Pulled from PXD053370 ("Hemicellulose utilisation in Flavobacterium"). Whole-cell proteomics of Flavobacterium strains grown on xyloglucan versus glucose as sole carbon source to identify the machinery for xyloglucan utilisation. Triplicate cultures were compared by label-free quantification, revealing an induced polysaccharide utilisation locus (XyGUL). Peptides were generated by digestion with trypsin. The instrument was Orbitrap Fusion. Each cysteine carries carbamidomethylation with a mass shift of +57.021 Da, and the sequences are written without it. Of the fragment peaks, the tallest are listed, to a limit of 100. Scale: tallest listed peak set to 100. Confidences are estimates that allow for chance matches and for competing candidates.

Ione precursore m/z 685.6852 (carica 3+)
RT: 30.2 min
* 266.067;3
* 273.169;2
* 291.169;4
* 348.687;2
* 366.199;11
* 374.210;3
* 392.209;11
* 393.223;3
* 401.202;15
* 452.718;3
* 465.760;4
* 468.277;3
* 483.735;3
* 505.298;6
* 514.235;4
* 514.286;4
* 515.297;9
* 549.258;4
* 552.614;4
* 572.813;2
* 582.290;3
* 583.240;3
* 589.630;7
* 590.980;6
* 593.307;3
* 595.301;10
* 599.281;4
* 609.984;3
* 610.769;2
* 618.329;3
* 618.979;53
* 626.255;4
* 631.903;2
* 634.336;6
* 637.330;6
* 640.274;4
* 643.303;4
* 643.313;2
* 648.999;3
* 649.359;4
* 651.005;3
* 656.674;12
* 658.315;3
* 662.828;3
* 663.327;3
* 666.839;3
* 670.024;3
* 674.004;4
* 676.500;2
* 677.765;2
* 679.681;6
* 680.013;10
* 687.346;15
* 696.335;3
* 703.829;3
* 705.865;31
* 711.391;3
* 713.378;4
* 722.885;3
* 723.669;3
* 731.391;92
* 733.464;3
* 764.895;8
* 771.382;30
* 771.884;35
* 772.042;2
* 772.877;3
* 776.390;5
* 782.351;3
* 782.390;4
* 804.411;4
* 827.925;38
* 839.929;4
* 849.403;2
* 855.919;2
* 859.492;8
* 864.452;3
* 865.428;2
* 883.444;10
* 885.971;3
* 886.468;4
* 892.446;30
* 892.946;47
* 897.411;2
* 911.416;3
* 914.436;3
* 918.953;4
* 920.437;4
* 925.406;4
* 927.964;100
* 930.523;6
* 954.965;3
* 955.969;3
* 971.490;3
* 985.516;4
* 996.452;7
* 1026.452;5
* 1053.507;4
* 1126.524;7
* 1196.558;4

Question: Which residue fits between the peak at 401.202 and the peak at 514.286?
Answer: The spacing comes out at 113.084. That corresponds to leucine or isoleucine (L/I), residue mass 113.084.

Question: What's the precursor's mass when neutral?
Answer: With 1.00728 as the proton mass, (m/z − 1.00728) × 3 = 2054.034 Da.

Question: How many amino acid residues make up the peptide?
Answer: The peptide has 19 residues.

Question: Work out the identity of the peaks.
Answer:
291.169	y3
366.199	y7++
392.209	y4
401.202	b4
465.760	y9++
468.277	int(KPEI)
505.298	y5
514.286	b5
515.297	y10++
572.813	y11++
595.301	y16+++
618.979	y17+++
634.336	y6
637.330	y12++
656.674	y18+++
662.828	b12++
663.327	b12++ isotope
679.681	precursor-H2O+++
680.013	precursor-NH3+++
705.865	y13++
713.378	y7-H2O
731.391	y7
771.382	y14++
771.884	y14++ isotope
782.390	b7
827.925	y15++
859.492	y8
883.444	y16-H2O++
892.446	y16++
892.946	y16++ isotope
911.416	b8
918.953	y17-H2O++
927.964	y17++
930.523	y9
954.965	b18++
1026.452	b9
1196.558	b11

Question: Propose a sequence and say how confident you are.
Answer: SLAELMHEDVAKPEITGSK - 99%